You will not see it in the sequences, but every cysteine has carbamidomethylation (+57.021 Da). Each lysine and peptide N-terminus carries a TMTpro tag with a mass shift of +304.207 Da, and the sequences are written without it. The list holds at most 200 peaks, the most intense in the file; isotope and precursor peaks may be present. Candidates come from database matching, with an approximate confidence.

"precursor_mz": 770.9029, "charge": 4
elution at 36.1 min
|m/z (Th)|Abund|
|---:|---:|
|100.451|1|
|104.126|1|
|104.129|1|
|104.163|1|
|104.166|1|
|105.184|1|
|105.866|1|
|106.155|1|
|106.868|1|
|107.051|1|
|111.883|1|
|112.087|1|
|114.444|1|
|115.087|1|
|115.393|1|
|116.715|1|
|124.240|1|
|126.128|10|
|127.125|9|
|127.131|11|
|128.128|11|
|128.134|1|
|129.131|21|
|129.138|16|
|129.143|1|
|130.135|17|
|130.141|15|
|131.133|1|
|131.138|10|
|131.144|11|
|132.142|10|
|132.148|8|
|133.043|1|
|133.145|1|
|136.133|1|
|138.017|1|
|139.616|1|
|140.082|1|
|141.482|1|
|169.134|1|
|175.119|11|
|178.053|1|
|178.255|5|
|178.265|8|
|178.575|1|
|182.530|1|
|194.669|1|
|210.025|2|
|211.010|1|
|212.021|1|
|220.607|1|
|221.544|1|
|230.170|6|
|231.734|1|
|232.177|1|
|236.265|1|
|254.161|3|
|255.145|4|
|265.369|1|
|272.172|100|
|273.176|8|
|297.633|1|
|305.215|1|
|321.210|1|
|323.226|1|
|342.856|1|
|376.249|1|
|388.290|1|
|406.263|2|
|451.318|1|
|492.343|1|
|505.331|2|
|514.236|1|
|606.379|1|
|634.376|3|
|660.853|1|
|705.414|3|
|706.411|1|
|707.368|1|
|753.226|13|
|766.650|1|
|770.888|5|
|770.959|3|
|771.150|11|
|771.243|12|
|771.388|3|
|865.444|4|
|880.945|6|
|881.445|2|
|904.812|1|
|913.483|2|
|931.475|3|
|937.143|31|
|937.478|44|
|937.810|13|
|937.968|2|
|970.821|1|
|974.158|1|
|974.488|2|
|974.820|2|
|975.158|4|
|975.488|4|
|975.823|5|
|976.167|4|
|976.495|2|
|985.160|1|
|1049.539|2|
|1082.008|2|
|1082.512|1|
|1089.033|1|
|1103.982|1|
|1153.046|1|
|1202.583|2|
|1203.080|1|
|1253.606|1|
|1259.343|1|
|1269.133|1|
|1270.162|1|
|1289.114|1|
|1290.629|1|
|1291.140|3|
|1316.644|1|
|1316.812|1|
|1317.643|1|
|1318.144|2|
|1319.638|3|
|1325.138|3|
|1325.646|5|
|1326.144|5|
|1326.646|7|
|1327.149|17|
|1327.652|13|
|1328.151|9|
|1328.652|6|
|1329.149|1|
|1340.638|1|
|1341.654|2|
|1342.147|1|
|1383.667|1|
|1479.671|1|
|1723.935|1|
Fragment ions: 112.087 [imm. R-NH3], 126.128 [reporter ion], 127.125 [reporter ion], 127.131 [reporter ion], 128.128 [reporter ion], 128.134 [reporter ion], 129.131 [reporter ion], 129.138 [reporter ion], 129.143 [reporter ion], 130.135 [reporter ion], 130.141 [reporter ion], 131.133 [reporter ion], 131.138 [reporter ion], 131.144 [reporter ion], 132.142 [reporter ion], 132.148 [reporter ion], 133.043 [imm. C(cam)], 133.145 [reporter ion], 175.119 [y1], 254.161 [y2-H2O], 255.145 [y2-NH3], 272.172 [y2], 273.176 [y2 isotope], 305.215 [tag ion], 406.263 [b1], 505.331 [b2], 606.379 [a3], 634.376 [b3], 660.853 [y8^2], 705.414 [b4], 706.411 [b4 isotope], 766.650 [p-NH3^4], 865.444 [b5], 880.945 [b13^2], 881.445 [b13^2 isotope], 937.143 [b19^3], 937.478 [b19^3 isotope], 937.810 [b19^3 2nd isotope], 937.968 [b14^2], 1082.008 [b16^2], 1082.512 [b16^2 isotope]
Possible peptides:
#1 TVEACPVIREEGDNCQVKDPR: 0.99
Chemical formula: C116[13C]14H216N34[15N]4O43S2; Backbone bonds with an ion: 10 of 20; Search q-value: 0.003; Taxon: Mus musculus; Observed mass: 3079.582 Da; Stretches of unproven order: P6-D13, C15-Q16, V17-D19

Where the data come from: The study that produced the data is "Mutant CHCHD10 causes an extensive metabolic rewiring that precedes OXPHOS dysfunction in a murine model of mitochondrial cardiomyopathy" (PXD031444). Derived from Mus musculus. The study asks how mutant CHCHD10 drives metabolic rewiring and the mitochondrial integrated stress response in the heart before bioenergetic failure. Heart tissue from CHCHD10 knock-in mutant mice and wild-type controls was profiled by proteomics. Digested with trypsin. Acquisition: HCD on Orbitrap Fusion Lumos.